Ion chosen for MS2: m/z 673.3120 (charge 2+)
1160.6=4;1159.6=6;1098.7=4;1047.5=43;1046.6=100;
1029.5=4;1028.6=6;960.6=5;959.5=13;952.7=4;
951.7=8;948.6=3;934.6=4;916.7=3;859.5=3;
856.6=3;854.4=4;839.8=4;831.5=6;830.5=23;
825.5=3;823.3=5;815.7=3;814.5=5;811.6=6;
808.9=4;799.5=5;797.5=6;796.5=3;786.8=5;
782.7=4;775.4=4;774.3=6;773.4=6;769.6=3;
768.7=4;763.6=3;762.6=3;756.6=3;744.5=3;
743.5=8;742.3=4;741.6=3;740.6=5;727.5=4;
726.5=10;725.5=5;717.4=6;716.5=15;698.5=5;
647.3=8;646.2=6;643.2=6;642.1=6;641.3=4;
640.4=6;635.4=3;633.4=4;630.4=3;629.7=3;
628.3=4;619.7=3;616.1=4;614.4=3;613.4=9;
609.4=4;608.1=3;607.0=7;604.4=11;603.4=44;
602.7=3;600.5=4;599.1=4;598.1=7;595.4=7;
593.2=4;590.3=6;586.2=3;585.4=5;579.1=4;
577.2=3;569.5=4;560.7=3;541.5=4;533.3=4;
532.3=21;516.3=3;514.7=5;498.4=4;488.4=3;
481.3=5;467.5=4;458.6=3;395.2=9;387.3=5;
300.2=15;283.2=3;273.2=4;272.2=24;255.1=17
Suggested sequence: WLSENIAHFGGD (confidence 99%)
Chemical formula: C61H84N16O19
Monoisotopic mass: 1344.6099 Da
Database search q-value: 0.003
Precursor neutral mass: 1344.609 Da
Labelled peaks: {"1046.6": "y10", "603.4": "y6", "1047.5": "y10 iso1", "272.2": "a2", "830.5": "y8", "532.3": "y5", "716.5": "y7", "300.2": "b2", "959.5": "y9", "604.4": "y6 iso1", "726.5": "b6-17", "395.2": "y4", "613.4": "b5-17", "743.5": "b6", "951.7": "b8", "1028.6": "y10-18", "717.4": "y7 iso1", "797.5": "b7-17", "831.5": "y8 iso1", "1159.6": "y11", "387.3": "b3", "698.5": "y7-18", "585.4": "y6-18", "725.5": "b6-18", "814.5": "b7", "960.6": "y9 iso1", "1098.7": "b9", "934.6": "b8-17", "533.3": "y5 iso1", "727.5": "b6-17 iso1", "952.7": "b8 iso1", "1160.6": "y11 iso1", "744.5": "b6 iso1", "488.4": "a4", "614.4": "b5-17 iso1", "516.3": "b4", "630.4": "b5", "796.5": "b7-18"}

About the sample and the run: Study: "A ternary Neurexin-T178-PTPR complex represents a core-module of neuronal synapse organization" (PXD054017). Species in the dataset: Mus musculus and Rattus norvegicus. Sample details: material: brain membrane fraction; treatment: affinity purification with anti-NLGN2; method: Orbitrap Elite, CID top10. Digestion protease: trypsin. Fragment tolerance: 0.5 m/z.